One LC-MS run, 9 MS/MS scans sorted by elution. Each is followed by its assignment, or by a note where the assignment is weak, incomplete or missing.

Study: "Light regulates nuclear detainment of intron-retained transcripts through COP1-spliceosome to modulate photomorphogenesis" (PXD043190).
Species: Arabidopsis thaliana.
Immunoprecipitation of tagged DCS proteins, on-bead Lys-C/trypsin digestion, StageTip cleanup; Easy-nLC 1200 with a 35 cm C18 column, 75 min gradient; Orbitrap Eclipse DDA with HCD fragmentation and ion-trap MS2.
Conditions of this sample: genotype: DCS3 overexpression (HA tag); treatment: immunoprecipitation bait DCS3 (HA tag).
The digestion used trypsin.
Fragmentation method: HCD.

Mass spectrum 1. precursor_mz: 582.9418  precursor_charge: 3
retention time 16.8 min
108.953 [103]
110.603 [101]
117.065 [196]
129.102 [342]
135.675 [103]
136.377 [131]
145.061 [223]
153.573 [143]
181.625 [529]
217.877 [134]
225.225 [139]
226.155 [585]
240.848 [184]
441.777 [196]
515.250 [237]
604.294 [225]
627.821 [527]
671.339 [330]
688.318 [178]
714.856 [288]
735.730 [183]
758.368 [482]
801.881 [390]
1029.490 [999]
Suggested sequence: GSSSSSPKPDNVQEAEK, fairly confident
Intensity explained: 69% | Bond coverage: 7 of 16 | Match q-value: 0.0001
Ion assignments:
108.953 [103] unassigned
110.603 [101] unassigned
117.065 [196] a2
129.102 [342] y1-H2O
135.675 [103] unassigned
136.377 [131] unassigned
145.061 [223] b2
153.573 [143] unassigned
181.625 [529] unassigned
217.877 [134] unassigned
225.225 [139] unassigned
226.155 [585] internal PK
240.848 [184] unassigned
441.777 [196] unassigned
515.250 [237] y9 2+
604.294 [225] y5
627.821 [527] y11 2+
671.339 [330] y12 2+
688.318 [178] unassigned
714.856 [288] y13 2+
735.730 [183] unassigned
758.368 [482] y14 2+
801.881 [390] y15 2+
1029.490 [999] y9

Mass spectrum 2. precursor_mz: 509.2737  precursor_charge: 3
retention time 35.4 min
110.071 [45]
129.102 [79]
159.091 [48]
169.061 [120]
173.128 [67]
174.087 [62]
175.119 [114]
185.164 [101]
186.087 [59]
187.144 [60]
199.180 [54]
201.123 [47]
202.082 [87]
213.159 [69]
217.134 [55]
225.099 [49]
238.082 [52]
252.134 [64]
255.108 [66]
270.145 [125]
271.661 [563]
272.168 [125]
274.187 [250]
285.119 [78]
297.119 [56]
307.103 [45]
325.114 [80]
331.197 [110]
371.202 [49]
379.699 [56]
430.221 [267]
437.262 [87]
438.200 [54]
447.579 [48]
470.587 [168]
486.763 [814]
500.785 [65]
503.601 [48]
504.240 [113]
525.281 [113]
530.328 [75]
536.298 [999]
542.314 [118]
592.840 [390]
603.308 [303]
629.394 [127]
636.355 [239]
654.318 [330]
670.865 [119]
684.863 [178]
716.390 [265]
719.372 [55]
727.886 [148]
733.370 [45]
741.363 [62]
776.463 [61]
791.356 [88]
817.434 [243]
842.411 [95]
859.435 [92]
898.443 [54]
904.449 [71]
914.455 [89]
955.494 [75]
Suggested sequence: ANS[Dehydrated]SLVLTTDNRPR, fairly confident
Intensity explained: 60% | Bond coverage: 11 of 13 | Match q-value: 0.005
Ion assignments:
110.071 [45] unassigned
129.102 [79] unassigned
159.091 [48] unassigned
169.061 [120] b2-NH3
173.128 [67] internal SL-CO
174.087 [62] unassigned
175.119 [114] y1
185.164 [101] internal LV-CO
186.087 [59] b2
187.144 [60] unassigned
199.180 [54] unassigned
201.123 [47] internal SL
202.082 [87] unassigned
213.159 [69] internal LV
217.134 [55] unassigned
225.099 [49] unassigned
238.082 [52] b3-NH3
252.134 [64] internal S[Dehydrated]SL-H2O
255.108 [66] b3
270.145 [125] internal S[Dehydrated]SL
271.661 [563] y4 2+
272.168 [125] y2
274.187 [250] unassigned
285.119 [78] unassigned
297.119 [56] unassigned
307.103 [45] unassigned
325.114 [80] b4-NH3
331.197 [110] unassigned
371.202 [49] unassigned
379.699 [56] y6 2+
430.221 [267] y7 2+
437.262 [87] unassigned
438.200 [54] b5-NH3
447.579 [48] y12 3+
470.587 [168] unassigned
486.763 [814] y8 2+
500.785 [65] unassigned
503.601 [48] parent-NH3 3+
504.240 [113] unassigned
525.281 [113] unassigned
530.328 [75] unassigned
536.298 [999] y9 2+
542.314 [118] y4
592.840 [390] y10 2+
603.308 [303] unassigned
629.394 [127] unassigned
636.355 [239] y11 2+
654.318 [330] unassigned
670.865 [119] y12 2+
684.863 [178] unassigned
716.390 [265] unassigned
719.372 [55] y13-NH3 2+
727.886 [148] y13 2+
733.370 [45] unassigned
741.363 [62] y6-NH3
776.463 [61] unassigned
791.356 [88] unassigned
817.434 [243] unassigned
842.411 [95] y7-NH3
859.435 [92] y7
898.443 [54] unassigned
904.449 [71] unassigned
914.455 [89] unassigned
955.494 [75] y8-NH3

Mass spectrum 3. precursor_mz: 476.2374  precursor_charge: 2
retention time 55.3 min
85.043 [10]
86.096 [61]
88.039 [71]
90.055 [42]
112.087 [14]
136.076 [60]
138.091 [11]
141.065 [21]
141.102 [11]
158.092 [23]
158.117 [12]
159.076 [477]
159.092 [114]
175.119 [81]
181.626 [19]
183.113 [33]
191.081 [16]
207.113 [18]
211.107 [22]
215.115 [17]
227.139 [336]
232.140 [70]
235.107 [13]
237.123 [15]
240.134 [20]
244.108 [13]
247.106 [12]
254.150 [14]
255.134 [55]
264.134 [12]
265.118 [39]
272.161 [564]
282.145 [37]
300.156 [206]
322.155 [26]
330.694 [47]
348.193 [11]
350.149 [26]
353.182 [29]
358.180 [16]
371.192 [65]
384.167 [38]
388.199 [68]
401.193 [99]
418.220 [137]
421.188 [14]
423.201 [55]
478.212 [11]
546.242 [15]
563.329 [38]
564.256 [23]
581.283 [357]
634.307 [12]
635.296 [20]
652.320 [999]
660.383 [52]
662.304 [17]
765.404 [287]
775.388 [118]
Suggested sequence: LADAYWGR, tentative or IADAYWGR, tentative
Ion assignments for the first candidate:
85.043 [10] unassigned
86.096 [61] imm(L/I)
88.039 [71] imm(D)
90.055 [42] unassigned
112.087 [14] imm(R-NH3)
136.076 [60] imm(Y)
138.091 [11] unassigned
141.065 [21] unassigned
141.102 [11] unassigned
158.092 [23] y1-NH3
158.117 [12] unassigned
159.076 [477] unassigned
159.092 [114] imm(W)
175.119 [81] y1
181.626 [19] unassigned
183.113 [33] unassigned
191.081 [16] unassigned
207.113 [18] internal AY-CO
211.107 [22] unassigned
215.115 [17] y2-NH3
227.139 [336] unassigned
232.140 [70] y2
235.107 [13] internal AY
237.123 [15] unassigned
240.134 [20] unassigned
244.108 [13] internal WG
247.106 [12] unassigned
254.150 [14] unassigned
255.134 [55] unassigned
264.134 [12] unassigned
265.118 [39] unassigned
272.161 [564] a3
282.145 [37] b3-H2O
300.156 [206] b3
322.155 [26] internal YW-CO
330.694 [47] unassigned
348.193 [11] unassigned
350.149 [26] internal YW
353.182 [29] b4-H2O
358.180 [16] unassigned
371.192 [65] b4
384.167 [38] unassigned
388.199 [68] unassigned
401.193 [99] y3-NH3
418.220 [137] y3
421.188 [14] internal AYW
423.201 [55] unassigned
478.212 [11] unassigned
546.242 [15] unassigned
563.329 [38] unassigned
564.256 [23] y4-NH3
581.283 [357] y4
634.307 [12] unassigned
635.296 [20] y5-NH3
652.320 [999] y5
660.383 [52] unassigned
662.304 [17] unassigned
765.404 [287] unassigned
775.388 [118] unassigned

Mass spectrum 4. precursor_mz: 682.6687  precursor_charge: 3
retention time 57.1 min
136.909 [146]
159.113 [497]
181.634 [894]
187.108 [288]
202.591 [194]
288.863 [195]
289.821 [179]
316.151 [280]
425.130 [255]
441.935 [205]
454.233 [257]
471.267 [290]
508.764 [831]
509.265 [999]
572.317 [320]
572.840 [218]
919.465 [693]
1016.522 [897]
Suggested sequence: SVEVGVTNQDPPSYTPQAR picked at isotope +1, fairly confident
Intensity explained: 70% | Bond coverage: 6 of 18 | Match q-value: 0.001
Ion assignments:
136.909 [146] unassigned
159.113 [497] a2
181.634 [894] unassigned
187.108 [288] b2
202.591 [194] unassigned
288.863 [195] unassigned
289.821 [179] unassigned
316.151 [280] b3
425.130 [255] unassigned
441.935 [205] unassigned
454.233 [257] b5-H2O
471.267 [290] y4
508.764 [831] y9 2+
509.265 [999] y9 2+ iso1
572.317 [320] y5
572.840 [218] unassigned
919.465 [693] y8
1016.522 [897] y9

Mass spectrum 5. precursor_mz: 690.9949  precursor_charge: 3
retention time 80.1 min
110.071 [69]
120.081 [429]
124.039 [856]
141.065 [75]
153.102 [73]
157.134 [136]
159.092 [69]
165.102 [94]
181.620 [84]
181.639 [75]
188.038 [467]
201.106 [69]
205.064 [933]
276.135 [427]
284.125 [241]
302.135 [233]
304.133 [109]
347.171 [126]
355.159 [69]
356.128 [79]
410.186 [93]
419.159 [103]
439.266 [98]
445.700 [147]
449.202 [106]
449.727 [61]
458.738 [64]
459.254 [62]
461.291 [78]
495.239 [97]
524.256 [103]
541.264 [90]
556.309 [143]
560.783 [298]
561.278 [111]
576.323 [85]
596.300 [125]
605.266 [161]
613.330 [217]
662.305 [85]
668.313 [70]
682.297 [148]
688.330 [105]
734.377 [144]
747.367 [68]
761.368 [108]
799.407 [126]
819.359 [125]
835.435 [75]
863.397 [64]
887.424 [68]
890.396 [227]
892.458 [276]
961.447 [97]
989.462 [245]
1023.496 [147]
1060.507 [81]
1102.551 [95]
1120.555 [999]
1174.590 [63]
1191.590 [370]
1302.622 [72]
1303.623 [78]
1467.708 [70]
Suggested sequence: GM[Oxidation]VDSVFQAPMGTGTHHAVL, confident
Intensity explained: 56% | Bond coverage: 11 of 19 | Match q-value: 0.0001
Ion assignments:
110.071 [69] imm(H)
120.081 [429] imm(F)
124.039 [856] unassigned
141.065 [75] b2-CH4SO
153.102 [73] unassigned
157.134 [136] unassigned
159.092 [69] unassigned
165.102 [94] unassigned
181.620 [84] unassigned
181.639 [75] unassigned
188.038 [467] unassigned
201.106 [69] unassigned
205.064 [933] b2
276.135 [427] a3
284.125 [241] internal VDS-H2O
302.135 [233] internal VDS
304.133 [109] b3
347.171 [126] internal FQA
355.159 [69] b4-CH4SO
356.128 [79] unassigned
410.186 [93] unassigned
419.159 [103] b4
439.266 [98] y4
445.700 [147] unassigned
449.202 [106] internal DSVF
449.727 [61] unassigned
458.738 [64] unassigned
459.254 [62] unassigned
461.291 [78] unassigned
495.239 [97] unassigned
524.256 [103] unassigned
541.264 [90] b6-CH4SO
556.309 [143] unassigned
560.783 [298] y11 2+
561.278 [111] unassigned
576.323 [85] y5
596.300 [125] y12 2+
605.266 [161] b6
613.330 [217] unassigned
662.305 [85] unassigned
668.313 [70] unassigned
682.297 [148] unassigned
688.330 [105] b7-CH4SO
734.377 [144] unassigned
747.367 [68] unassigned
761.368 [108] unassigned
799.407 [126] unassigned
819.359 [125] unassigned
835.435 [75] y8
863.397 [64] unassigned
887.424 [68] b9-CH4SO
890.396 [227] unassigned
892.458 [276] y9
961.447 [97] b19-H2O 2+
989.462 [245] unassigned
1023.496 [147] y10
1060.507 [81] unassigned
1102.551 [95] y11-H2O
1120.555 [999] y11
1174.590 [63] unassigned
1191.590 [370] y12
1302.622 [72] y13-NH3
1303.623 [78] y13-NH3 iso1
1467.708 [70] unassigned

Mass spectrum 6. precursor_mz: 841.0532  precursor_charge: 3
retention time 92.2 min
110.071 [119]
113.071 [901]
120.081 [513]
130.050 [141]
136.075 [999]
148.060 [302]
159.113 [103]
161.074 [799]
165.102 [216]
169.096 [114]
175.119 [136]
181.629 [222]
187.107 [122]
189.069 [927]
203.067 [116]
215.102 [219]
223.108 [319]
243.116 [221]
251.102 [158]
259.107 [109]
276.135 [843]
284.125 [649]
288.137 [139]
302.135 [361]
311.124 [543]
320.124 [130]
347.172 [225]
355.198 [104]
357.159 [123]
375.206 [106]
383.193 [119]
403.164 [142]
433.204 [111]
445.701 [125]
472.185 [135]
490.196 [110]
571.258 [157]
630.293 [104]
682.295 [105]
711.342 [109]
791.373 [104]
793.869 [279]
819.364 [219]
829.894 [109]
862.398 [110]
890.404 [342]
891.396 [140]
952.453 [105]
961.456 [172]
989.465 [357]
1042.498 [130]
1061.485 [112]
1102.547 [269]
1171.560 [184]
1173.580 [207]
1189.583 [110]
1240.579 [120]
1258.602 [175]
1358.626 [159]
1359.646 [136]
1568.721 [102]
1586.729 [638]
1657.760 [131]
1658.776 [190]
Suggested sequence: GMVDSVFQAPMGTGTHHAVLSSYE, fairly confident
Intensity explained: 63% | Bond coverage: 10 of 23 | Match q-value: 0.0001
Ion assignments:
110.071 [119] imm(H)
113.071 [901] unassigned
120.081 [513] imm(F)
130.050 [141] y1-H2O
136.075 [999] imm(Y)
148.060 [302] y1
159.113 [103] internal SV-CO
161.074 [799] a2
165.102 [216] unassigned
169.096 [114] internal AP
175.119 [136] unassigned
181.629 [222] unassigned
187.107 [122] internal SV
189.069 [927] b2
203.067 [116] internal DS
215.102 [219] internal VD
223.108 [319] internal SY-CO
243.116 [221] unassigned
251.102 [158] internal SY
259.107 [109] unassigned
276.135 [843] internal FQ
284.125 [649] internal VDS-H2O
288.137 [139] b3
302.135 [361] internal VDS
311.124 [543] y2
320.124 [130] unassigned
347.172 [225] internal FQA
355.198 [104] unassigned
357.159 [123] internal APMG
375.206 [106] unassigned
383.193 [119] unassigned
403.164 [142] b4
433.204 [111] unassigned
445.701 [125] unassigned
472.185 [135] b5-H2O
490.196 [110] b5
571.258 [157] b6-H2O
630.293 [104] unassigned
682.295 [105] unassigned
711.342 [109] unassigned
791.373 [104] unassigned
793.869 [279] y15 2+
819.364 [219] unassigned
829.894 [109] unassigned
862.398 [110] unassigned
890.404 [342] unassigned
891.396 [140] unassigned
952.453 [105] unassigned
961.456 [172] unassigned
989.465 [357] unassigned
1042.498 [130] y9
1061.485 [112] unassigned
1102.547 [269] unassigned
1171.560 [184] unassigned
1173.580 [207] unassigned
1189.583 [110] unassigned
1240.579 [120] unassigned
1258.602 [175] unassigned
1358.626 [159] y13
1359.646 [136] unassigned
1568.721 [102] y15-H2O
1586.729 [638] y15
1657.760 [131] y16
1658.776 [190] y16 iso1

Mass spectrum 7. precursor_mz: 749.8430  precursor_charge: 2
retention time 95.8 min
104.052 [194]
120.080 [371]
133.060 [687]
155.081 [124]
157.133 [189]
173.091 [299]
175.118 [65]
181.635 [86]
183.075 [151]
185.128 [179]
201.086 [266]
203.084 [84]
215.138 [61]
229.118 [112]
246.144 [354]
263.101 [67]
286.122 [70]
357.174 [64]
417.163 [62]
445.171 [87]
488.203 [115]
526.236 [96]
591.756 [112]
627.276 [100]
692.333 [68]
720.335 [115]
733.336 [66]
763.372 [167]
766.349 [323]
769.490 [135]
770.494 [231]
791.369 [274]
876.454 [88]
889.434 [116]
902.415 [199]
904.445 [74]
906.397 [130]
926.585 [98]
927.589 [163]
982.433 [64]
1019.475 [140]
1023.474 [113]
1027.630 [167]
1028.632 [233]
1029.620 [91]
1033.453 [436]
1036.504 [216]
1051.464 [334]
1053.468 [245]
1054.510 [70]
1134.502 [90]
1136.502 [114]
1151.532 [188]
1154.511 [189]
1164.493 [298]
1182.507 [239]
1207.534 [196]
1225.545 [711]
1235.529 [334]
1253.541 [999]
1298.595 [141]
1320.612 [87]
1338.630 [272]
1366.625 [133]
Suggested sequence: EAFDFRPGMMAIN, confident
Intensity explained: 74% | Bond coverage: 9 of 12 | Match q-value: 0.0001
Ion assignments:
104.052 [194] imm(M)
120.080 [371] imm(F)
133.060 [687] y1
155.081 [124] internal PG
157.133 [189] internal AI-CO
173.091 [299] a2
175.118 [65] unassigned
181.635 [86] unassigned
183.075 [151] b2-H2O
185.128 [179] internal AI
201.086 [266] b2
203.084 [84] internal MA
215.138 [61] unassigned
229.118 [112] y2-NH3
246.144 [354] y2
263.101 [67] internal FD
286.122 [70] internal PGM
357.174 [64] unassigned
417.163 [62] internal PGMM
445.171 [87] b4-H2O
488.203 [115] unassigned
526.236 [96] b9 2+
591.756 [112] b10 2+
627.276 [100] b11 2+
692.333 [68] unassigned
720.335 [115] unassigned
733.336 [66] y7
763.372 [167] unassigned
766.349 [323] b6
769.490 [135] unassigned
770.494 [231] unassigned
791.369 [274] unassigned
876.454 [88] unassigned
889.434 [116] y8
902.415 [199] b8-H2O
904.445 [74] unassigned
906.397 [130] unassigned
926.585 [98] unassigned
927.589 [163] unassigned
982.433 [64] unassigned
1019.475 [140] y9-NH3
1023.474 [113] a9
1027.630 [167] unassigned
1028.632 [233] unassigned
1029.620 [91] unassigned
1033.453 [436] b9-H2O
1036.504 [216] y9
1051.464 [334] b9
1053.468 [245] unassigned
1054.510 [70] unassigned
1134.502 [90] y10-NH3
1136.502 [114] unassigned
1151.532 [188] y10
1154.511 [189] a10
1164.493 [298] b10-H2O
1182.507 [239] b10
1207.534 [196] unassigned
1225.545 [711] a11
1235.529 [334] b11-H2O
1253.541 [999] b11
1298.595 [141] y11
1320.612 [87] unassigned
1338.630 [272] a12
1366.625 [133] b12

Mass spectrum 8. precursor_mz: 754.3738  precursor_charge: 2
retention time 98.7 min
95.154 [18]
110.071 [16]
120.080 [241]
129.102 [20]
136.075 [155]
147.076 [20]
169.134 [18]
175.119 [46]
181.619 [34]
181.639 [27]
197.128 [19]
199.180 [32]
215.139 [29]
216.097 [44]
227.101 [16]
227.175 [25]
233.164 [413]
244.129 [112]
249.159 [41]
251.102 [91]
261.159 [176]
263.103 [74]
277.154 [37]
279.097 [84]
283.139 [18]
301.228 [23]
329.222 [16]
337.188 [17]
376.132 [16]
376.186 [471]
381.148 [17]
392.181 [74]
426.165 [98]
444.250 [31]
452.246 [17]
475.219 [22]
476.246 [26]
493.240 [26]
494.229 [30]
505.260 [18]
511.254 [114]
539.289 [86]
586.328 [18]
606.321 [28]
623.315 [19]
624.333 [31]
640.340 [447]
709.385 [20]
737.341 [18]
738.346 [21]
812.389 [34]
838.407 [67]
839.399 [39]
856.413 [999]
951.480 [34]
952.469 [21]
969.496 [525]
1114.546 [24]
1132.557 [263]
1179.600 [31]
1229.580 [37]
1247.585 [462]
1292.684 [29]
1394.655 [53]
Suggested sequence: unidentified

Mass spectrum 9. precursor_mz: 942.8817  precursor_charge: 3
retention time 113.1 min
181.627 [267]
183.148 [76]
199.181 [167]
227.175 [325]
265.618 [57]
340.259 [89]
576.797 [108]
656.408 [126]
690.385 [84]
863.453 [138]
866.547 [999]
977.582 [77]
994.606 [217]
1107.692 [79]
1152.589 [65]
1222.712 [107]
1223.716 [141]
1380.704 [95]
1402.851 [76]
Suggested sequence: LILPEKYPPPTELLDLQPLPVTALR, fairly confident
Intensity explained: 71% | Bond coverage: 7 of 24 | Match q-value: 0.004
Ion assignments:
181.627 [267] unassigned
183.148 [76] unassigned
199.181 [167] a2
227.175 [325] b2
265.618 [57] unassigned
340.259 [89] b3
576.797 [108] unassigned
656.408 [126] y6
690.385 [84] unassigned
863.453 [138] unassigned
866.547 [999] y8
977.582 [77] y9-NH3
994.606 [217] y9
1107.692 [79] y10
1152.589 [65] unassigned
1222.712 [107] y11
1223.716 [141] y11 iso1
1380.704 [95] unassigned
1402.851 [76] unassigned